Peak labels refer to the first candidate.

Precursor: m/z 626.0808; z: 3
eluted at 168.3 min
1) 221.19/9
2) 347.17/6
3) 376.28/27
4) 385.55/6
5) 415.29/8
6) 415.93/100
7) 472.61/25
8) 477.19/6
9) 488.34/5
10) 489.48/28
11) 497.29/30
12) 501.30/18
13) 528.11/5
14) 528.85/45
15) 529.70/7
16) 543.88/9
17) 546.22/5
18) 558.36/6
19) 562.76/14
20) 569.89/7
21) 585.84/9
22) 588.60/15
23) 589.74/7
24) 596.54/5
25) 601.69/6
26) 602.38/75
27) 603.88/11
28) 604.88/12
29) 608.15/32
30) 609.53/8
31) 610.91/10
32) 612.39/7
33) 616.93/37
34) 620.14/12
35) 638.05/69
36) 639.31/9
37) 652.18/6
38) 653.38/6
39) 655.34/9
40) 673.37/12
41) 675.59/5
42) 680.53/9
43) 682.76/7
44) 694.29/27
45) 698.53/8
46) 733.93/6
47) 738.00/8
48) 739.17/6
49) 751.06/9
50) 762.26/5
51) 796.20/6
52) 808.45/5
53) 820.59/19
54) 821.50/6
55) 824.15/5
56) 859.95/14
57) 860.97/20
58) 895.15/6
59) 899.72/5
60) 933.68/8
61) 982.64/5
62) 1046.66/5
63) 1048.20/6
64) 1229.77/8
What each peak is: {"376.28": "y1", "415.93": "b3++", "472.61": "b4++", "489.48": "y2", "528.85": "b5++", "602.38": "y3", "620.14": "precursor-H2O+++", "638.05": "b7++", "655.34": "y4-H2O", "673.37": "y4", "694.29": "b8++", "698.53": "b2-NH3", "751.06": "b9++", "820.59": "y5", "821.50": "y5 isotope", "933.68": "y6", "1046.66": "y7"}
Peptide: [+229.1629]-K[+229.1629]QDIIFAILK[+229.1629] (firm)
Molecular formula: C81[13C]12H157N16[15N]3O20
Theoretical neutral mass: 1875.2166 Da
Error: +2.1 ppm
Intensity explained: 52%
Backbone bonds with an ion: 7 of 9
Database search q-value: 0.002
Measured neutral mass: 1875.221 Da

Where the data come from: Digestion protease: trypsin. Tandem mass spectra were obtained on Orbitrap Fusion Lumos by means of CID fragmentation. Low-resolution MS/MS; allow 0.5 m/z on fragment masses.